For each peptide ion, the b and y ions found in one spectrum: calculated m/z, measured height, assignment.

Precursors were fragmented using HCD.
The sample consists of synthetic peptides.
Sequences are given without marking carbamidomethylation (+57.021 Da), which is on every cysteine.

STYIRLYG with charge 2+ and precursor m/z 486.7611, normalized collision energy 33
189.087 17 b2
239.103 6 y2
311.171 2 b5^2
352.150 1 b3
392.721 1 y6^2
508.288 23 y4
621.372 54 y5
734.420 6 b6
784.435 100 y6
885.483 5 y7

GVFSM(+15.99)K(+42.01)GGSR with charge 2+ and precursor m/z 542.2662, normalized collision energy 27
157.097 10 b2
175.119 18 y1
304.166 8 b3
319.172 5 y3
347.171 8 y6^2
376.194 27 y4
390.687 19 y7^2
391.198 7 b4
455.210 23 b9^2
464.221 100 y8^2
546.299 20 y5
693.335 18 y6
780.367 44 y7
927.435 29 y8

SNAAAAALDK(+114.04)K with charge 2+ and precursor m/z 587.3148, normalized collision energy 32
147.113 12 y1
202.082 84 b2
273.119 89 b3
344.156 40 b4
389.251 68 y2
415.194 21 b5
504.278 34 y3
617.362 31 y4
688.399 72 y5
759.436 100 y6
830.473 96 y7
901.510 59 y8
972.547 36 y9

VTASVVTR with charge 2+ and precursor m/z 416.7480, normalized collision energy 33
175.119 100 y1
201.123 20 b2
276.167 5 y2
375.235 18 y3
474.303 7 y4
561.336 38 y5
632.373 83 y6
658.377 7 b7
733.420 49 y7

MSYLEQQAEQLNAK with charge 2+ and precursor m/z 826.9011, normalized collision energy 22
147.113 17 y1
218.150 29 y2
219.080 9 b2
332.193 53 y3
382.143 56 b3
445.277 34 y4
495.227 33 b4
515.270 4 y9^2
573.336 36 y5
579.791 4 y10^2
624.270 37 b5
636.333 16 y11^2
702.378 46 y6
717.865 67 y12^2
752.328 26 b6
761.381 16 y13^2
773.415 78 y7
880.387 26 b7
901.474 63 y8
951.424 21 b8
1029.532 87 y9
1080.467 14 b9
1158.575 100 y10
1208.525 18 b10
1271.659 37 y11
1321.609 22 b11
1434.722 7 y12
1435.652 11 b12
1506.689 9 b13
1521.754 3 y13

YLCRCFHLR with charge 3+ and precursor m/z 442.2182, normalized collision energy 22
175.119 2 y1
213.135 2 y3^2
277.155 6 b2
288.203 4 y2
425.262 7 y3
444.735 5 y6^2
519.226 3 b7^2
524.750 100 y7^2
572.330 1 y4
581.292 50 y8^2